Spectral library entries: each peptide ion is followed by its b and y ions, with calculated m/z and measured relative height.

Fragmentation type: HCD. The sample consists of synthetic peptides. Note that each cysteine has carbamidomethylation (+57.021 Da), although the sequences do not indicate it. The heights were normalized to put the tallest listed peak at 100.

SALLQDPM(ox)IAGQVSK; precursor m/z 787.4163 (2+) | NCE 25
1) 147.1128|4% = y1+
2) 159.0764|7% = b2+
3) 234.1448|15% = y2+
4) 272.1605|90% = b3+
5) 333.2133|11% = y3+
6) 385.2445|37% = b4+
7) 461.2718|3% = y4+
8) 473.7549|9% = y9++
9) 513.3031|13% = b5+
10) 518.2933|22% = y5+
11) 531.2684|3% = y10++
12) 589.3304|22% = y6+
13) 595.2977|15% = y11++
14) 628.3301|22% = b6+
15) 651.8397|34% = y12++
16) 702.4145|5% = y7+
17) 708.3818|20% = y13++
18) 743.9003|1% = y14++
19) 849.4499|2% = y8+
20) 872.4182|3% = b8+
21) 946.5026|100% = y9+
22) 985.5023|6% = b9+
23) 1056.5394|6% = b10+
24) 1061.5295|79% = y10+
25) 1113.5609|1% = b11+
26) 1189.5881|61% = y11+
27) 1241.6195|4% = b12+
28) 1302.6722|16% = y12+
29) 1340.6879|5% = b13+
30) 1415.7562|1% = y13+
31) 1427.7198|1% = b14+

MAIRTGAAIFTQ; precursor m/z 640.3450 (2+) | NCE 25
1) 147.0764|63% = y1+
2) 203.0849|3% = b2+
3) 248.1241|85% = y2+
4) 316.1689|1% = b3+
5) 386.7104|4% = b8++
6) 395.1925|26% = y3+
7) 443.2524|7% = b9++
8) 472.2701|5% = b4+
9) 508.2766|3% = y4+
10) 516.7866|5% = b10++
11) 567.3104|11% = b11++
12) 573.3177|2% = b5+
13) 579.3137|2% = y5+
14) 630.3392|2% = b6+
15) 701.3763|7% = b7+
16) 772.4134|31% = b8+
17) 808.4199|1% = y8+
18) 885.4975|100% = b9+
19) 964.5211|3% = y9+
20) 1032.5659|74% = b10+
21) 1077.6051|2% = y10+
22) 1133.6135|34% = b11+
23) 1148.6422|1% = y11+

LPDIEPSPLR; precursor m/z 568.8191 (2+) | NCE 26
1) 175.1190|2% = y1+
2) 211.1441|6% = b2+
3) 285.1739|1% = y5++
4) 288.2030|1% = y2+
5) 326.1711|16% = b3+
6) 385.2558|1% = y3+
7) 439.2551|7% = b4+
8) 463.7507|1% = y8++
9) 472.2878|1% = y4+
10) 512.2771|88% = y9++
11) 568.2977|17% = b5+
12) 569.3406|100% = y5+
13) 698.3832|22% = y6+
14) 752.3825|1% = b7+
15) 811.4672|10% = y7+
16) 849.4352|1% = b8+
17) 926.4942|20% = y8+
18) 962.5193|1% = b9+
19) 1023.5469|5% = y9+

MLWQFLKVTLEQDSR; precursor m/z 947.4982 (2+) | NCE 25
1) 175.1190|1% = y1+
2) 262.1510|2% = y2+
3) 431.2112|1% = b3+
4) 559.2697|1% = b4+
5) 706.3381|1% = b5+
6) 747.3632|1% = y6+
7) 819.4222|1% = b6+
8) 825.4359|2% = y13++
9) 848.4108|1% = y7+
10) 947.4792|100% = y8+
11) 1046.5856|1% = b8+
12) 1075.5742|2% = y9+
13) 1147.6333|1% = b9+
14) 1188.6583|1% = y10+
15) 1335.7267|1% = y11+
16) 1632.8455|1% = b13+

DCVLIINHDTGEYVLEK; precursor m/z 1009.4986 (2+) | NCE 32
1) 147.1128|42% = y1+
2) 276.0649|59% = b2+
3) 276.1554|21% = y2+
4) 375.1333|100% = b3+
5) 389.2395|33% = y3+
6) 488.2173|71% = b4+
7) 601.3014|30% = b5+
8) 651.3712|11% = y5+
9) 822.4356|10% = y14++
10) 837.4352|7% = y7+
11) 938.4829|17% = y8+
12) 1053.5099|14% = y9+
13) 1190.5688|22% = y10+
14) 1304.6117|26% = y11+
15) 1367.6260|21% = b12+
16) 1417.6958|26% = y12+
17) 1530.7799|21% = y13+
18) 1629.7577|13% = b14+

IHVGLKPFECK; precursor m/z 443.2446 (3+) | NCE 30
1) 147.1128|71% = y1+
2) 251.1503|100% = b2+
3) 307.1435|40% = y2+
4) 340.6573|63% = y5++
5) 350.2187|16% = b3+
6) 407.2401|28% = b4+
7) 436.1860|9% = y3+
8) 489.7575|38% = y8++
9) 520.3242|19% = b5+
10) 539.2917|57% = y9++
11) 583.2545|32% = y4+
12) 607.8212|27% = y10++
13) 680.3073|96% = y5+
14) 808.4022|11% = y6+
15) 978.5077|9% = y8+

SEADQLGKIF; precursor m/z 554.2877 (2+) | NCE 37
1) 166.0863|39% = y1+
2) 217.0819|100% = b2+
3) 279.1703|19% = y2+
4) 288.1190|16% = b3+
5) 403.1460|11% = b4+
6) 407.2653|10% = y3+
7) 464.2867|25% = y4+
8) 531.2045|9% = b5+
9) 577.3708|10% = y5+
10) 644.2886|8% = b6+
11) 701.3101|4% = b7+
12) 705.4294|3% = y6+
13) 820.4564|5% = y7+
14) 829.4050|2% = b8+
15) 891.4935|9% = y8+
16) 942.4891|6% = b9+